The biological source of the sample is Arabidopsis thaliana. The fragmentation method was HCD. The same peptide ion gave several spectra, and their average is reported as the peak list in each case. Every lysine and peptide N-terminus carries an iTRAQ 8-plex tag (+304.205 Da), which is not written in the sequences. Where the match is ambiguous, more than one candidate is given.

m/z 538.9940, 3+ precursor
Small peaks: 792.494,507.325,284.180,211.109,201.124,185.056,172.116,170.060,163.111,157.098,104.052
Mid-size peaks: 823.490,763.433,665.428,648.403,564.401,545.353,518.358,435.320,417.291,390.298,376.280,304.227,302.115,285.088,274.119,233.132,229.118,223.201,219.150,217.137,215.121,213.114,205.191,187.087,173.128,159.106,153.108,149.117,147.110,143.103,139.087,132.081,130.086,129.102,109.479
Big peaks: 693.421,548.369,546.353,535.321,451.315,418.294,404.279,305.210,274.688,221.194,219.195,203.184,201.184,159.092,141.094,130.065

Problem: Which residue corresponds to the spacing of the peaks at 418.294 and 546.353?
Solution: Delta = 128.059; match: glutamine (Q) (residue mass 128.059).

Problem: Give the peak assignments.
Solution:
- 451.32: y1+ +K
- 564.40: y2+ +L
- 823.49: y5+ +GDS
- 535.32: y7++ +FV
- 418.29: b1+ +L
- 546.35: b2+ +Q
- 693.42: b3+ +F
- 792.49: b4+ +V
- 390.30: a1+
- 518.36: a2+
- 665.43: a3+
- 305.21: whole tag

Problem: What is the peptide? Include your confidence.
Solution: LQFVGDSLK (confidence 0.99)

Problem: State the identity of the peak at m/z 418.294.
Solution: m/z 418.294 is identified as b1+, representing the first residue (L), charge 1+.

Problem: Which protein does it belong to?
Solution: Uroporphyrinogen decarboxylase 1, chloroplastic (HEME1, Q93ZB6), residues 173 to 181.